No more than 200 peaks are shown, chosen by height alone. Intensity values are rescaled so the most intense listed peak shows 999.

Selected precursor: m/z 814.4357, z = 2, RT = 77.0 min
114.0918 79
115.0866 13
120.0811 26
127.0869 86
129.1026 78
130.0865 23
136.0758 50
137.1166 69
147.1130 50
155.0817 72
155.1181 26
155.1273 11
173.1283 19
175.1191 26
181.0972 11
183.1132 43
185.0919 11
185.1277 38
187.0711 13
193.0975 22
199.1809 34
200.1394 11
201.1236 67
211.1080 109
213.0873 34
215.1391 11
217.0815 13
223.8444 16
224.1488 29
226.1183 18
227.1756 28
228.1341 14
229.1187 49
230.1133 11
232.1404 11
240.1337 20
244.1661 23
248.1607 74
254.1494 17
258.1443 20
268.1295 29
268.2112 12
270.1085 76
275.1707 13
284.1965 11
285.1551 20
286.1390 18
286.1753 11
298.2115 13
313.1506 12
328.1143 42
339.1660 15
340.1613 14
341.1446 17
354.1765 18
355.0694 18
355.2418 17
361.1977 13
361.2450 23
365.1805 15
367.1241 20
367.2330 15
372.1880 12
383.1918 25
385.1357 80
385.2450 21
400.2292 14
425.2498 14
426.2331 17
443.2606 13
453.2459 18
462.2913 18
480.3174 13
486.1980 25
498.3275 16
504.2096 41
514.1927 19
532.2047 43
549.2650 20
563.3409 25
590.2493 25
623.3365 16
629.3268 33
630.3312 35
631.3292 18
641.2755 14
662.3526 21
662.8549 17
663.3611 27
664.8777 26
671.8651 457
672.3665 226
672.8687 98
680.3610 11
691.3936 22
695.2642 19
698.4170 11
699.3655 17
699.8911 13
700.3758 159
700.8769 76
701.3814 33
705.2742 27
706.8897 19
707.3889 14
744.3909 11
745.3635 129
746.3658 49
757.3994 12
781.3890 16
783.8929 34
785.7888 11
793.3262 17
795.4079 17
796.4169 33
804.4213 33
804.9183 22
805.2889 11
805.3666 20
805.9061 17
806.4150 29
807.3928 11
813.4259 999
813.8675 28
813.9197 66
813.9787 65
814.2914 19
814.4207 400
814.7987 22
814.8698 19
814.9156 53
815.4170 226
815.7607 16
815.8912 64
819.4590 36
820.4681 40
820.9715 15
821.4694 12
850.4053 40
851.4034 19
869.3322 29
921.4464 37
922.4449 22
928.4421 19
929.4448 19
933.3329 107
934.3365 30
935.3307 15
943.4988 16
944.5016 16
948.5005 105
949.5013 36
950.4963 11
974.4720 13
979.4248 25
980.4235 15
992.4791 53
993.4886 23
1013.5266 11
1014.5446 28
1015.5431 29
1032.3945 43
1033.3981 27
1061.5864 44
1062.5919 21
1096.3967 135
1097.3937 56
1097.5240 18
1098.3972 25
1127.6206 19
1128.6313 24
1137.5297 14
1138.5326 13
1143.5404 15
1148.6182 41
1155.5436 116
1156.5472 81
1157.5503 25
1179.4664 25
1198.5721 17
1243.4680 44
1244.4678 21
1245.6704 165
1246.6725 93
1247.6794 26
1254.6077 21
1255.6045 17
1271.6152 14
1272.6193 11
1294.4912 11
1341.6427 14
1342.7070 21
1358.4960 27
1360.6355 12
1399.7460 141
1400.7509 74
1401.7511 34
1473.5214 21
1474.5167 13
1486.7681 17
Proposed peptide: [Acetyl]-VSGPPSLEQQTTITK
ID confidence: 0.80
Not ruled out: anything else - 0.20
Precursor neutral mass: 1626.857 Da
Fragment assignments: 114.0918 -> a1+ | 127.0869 -> int GP-CO | 129.1026 -> y1-H2O+ | 130.0865 -> y1-NH3+ | 147.1130 -> y1+ | 155.0817 -> int GP | 185.0919 -> int PS | 201.1236 -> a2+ | 211.1080 -> b2-H2O+ | 215.1391 -> int TI | 229.1187 -> b2+ | 230.1133 -> int QT | 248.1607 -> y2+ | 258.1443 -> a3+ | 268.1295 -> b3-H2O+ | 286.1390 -> b3+ | 339.1660 -> int SGPP | 361.2450 -> y3+ | 365.1805 -> b4-H2O+ | 383.1918 -> b4+ | 462.2913 -> y4+ | 549.2650 -> b6-H2O+ | 563.3409 -> y5+ | 623.3365 -> y11++ | 662.3526 -> b7-H2O+ | 671.8651 -> y12++ | 672.3665 -> y12++ isotope | 672.8687 -> y12++ 2nd isotope | 680.3610 -> b7+ | 691.3936 -> y6+ | 700.3758 -> y13++ | 700.8769 -> y13++ isotope | 701.3814 -> y13++ 2nd isotope | 819.4590 -> y7+ | 948.5005 -> y8+ | 949.5013 -> y8+ isotope | 950.4963 -> y8+ 2nd isotope | 1061.5864 -> y9+ | 1062.5919 -> y9+ isotope | 1148.6182 -> y10+ | 1245.6704 -> y11+ | 1246.6725 -> y11+ isotope | 1247.6794 -> y11+ 2nd isotope | 1399.7460 -> y13+ | 1400.7509 -> y13+ isotope | 1401.7511 -> y13+ 2nd isotope | 1486.7681 -> y14+

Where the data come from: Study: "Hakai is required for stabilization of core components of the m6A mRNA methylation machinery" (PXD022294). Sample origin: Drosophila melanogaster. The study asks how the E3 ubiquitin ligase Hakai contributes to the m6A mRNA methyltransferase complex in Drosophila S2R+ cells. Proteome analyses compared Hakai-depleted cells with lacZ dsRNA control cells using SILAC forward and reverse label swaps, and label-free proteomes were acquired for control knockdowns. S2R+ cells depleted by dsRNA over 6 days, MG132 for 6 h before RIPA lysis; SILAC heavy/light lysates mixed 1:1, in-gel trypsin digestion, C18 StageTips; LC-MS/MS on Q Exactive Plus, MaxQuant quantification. Protease used: trypsin. Fragmentation: HCD; instrument: Q Exactive Plus.